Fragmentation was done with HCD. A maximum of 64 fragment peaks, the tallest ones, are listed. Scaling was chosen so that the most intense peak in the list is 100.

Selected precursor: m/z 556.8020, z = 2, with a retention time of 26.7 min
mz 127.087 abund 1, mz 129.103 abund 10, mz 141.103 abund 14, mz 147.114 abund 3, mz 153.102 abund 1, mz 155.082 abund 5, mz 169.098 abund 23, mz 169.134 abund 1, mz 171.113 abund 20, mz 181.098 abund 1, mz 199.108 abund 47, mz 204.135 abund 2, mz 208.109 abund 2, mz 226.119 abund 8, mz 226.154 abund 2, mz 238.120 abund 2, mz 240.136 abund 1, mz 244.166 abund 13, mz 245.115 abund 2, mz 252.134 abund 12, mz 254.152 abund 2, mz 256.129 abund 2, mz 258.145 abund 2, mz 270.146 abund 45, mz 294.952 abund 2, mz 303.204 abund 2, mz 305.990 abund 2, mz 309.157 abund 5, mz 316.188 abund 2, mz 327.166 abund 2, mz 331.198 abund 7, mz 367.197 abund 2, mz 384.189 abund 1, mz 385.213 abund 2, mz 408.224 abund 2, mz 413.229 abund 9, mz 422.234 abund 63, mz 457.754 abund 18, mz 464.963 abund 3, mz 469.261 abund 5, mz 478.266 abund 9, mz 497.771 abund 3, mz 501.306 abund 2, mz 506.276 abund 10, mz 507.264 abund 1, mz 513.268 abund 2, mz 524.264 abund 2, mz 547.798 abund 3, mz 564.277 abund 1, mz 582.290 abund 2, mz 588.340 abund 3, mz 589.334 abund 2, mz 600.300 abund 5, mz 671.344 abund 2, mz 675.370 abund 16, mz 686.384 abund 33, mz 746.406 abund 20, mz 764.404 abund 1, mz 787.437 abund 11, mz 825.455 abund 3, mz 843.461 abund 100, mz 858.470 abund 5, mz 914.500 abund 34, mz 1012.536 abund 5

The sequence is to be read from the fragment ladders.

The precursor sits at m/z 556.8020 with charge 2+, so the neutral mass is 1111.589 Da.

In the y series, reading runs from the C-terminus and begins at water plus a proton (19.018):
y1 147.114: +128.096 = K
y2 244.166: +97.052 = P
y3 331.198: +87.032 = S
y5 501.306: +170.108 = possibly A + V, or G + L/I (order not shown)
y6 588.340: +87.034 = S
y7 675.370: +87.030 = S
y8 746.406: +71.036 = A
y9 843.461: +97.055 = P
y10 914.500: +71.039 = A
Between the last y ion and the whole peptide (MH+): 198.10 = possibly P + T (order not shown)

b-ion ladder, read starting at the N-terminus, from a single proton (1.007):
b2 199.108: +198.101 = possibly P + T (order not shown)
b3 270.146: +71.038 = A
b4 367.197: +97.051 = P

The steps fix [198.101]APASS[170.108]SPK, where a mass stands for residues that they leave open.

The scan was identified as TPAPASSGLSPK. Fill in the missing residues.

198.101 = TP (calculated 198.100)
170.108 = GL (calculated 170.106)
The peptide's calculated mass is 1111.587 Da.

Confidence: confident, 99%
Fragment ions:
129.103: y1-H2O
141.103: internal PA-CO
147.114: y1
169.098: internal PA
171.113: a2
181.098: b2-H2O
199.108: b2
226.154: y2-H2O
238.120: internal PAS-H2O
240.136: internal APA
244.166: y2
252.134: b3-H2O
256.129: internal PAS
258.145: internal SGL
270.146: b3
327.166: internal APAS
331.198: y3
367.197: b4
413.229: y9-H2O++
422.234: y9++
457.754: y10++
497.771: y11-NH3++
501.306: y5
506.276: y11++
507.264: b6-H2O
513.268: internal PASSGL
547.798: precursor-H2O++
588.340: y6
675.370: y7
746.406: y8
764.404: b9-H2O
825.455: y9-H2O
843.461: y9
914.500: y10